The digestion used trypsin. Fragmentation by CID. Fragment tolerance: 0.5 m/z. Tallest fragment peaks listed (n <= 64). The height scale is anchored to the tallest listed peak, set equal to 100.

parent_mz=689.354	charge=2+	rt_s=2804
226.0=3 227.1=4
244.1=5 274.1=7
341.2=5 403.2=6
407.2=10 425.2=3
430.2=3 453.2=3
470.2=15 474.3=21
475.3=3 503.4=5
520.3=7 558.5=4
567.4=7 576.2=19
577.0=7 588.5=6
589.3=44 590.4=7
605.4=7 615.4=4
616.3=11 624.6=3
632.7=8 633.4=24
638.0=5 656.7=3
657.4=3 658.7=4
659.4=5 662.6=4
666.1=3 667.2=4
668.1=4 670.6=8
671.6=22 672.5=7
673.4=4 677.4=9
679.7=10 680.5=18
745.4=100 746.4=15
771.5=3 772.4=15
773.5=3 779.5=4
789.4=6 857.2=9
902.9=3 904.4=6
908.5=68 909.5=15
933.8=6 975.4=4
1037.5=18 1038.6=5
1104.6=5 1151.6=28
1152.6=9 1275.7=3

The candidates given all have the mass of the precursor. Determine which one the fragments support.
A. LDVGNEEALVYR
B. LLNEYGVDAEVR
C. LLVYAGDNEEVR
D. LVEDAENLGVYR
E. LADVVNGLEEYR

B

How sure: 0.99
Fragment annotation:
  227.1 b2
  274.1 y2
  341.2 b3
  403.2 y3
  453.2 b4-NH3
  470.2 b4
  474.3 y4
  475.3 y4 M+1
  576.2 y10++
  589.3 y5
  590.4 y5 M+1
  605.4 a5
  615.4 b5-H2O
  616.3 b5-NH3
  632.7 y11++
  633.4 b5
  680.5 precursor-H2O++
  745.4 y7
  746.4 y7 M+1
  771.5 b7-H2O
  772.4 b7-NH3
  773.5 b7-NH3 M+1
  789.4 b7
  904.4 b8
  908.5 y8
  909.5 y8 M+1
  975.4 b9
  1037.5 y9
  1038.6 y9 M+1
  1104.6 b10
  1151.6 y10
  1152.6 y10 M+1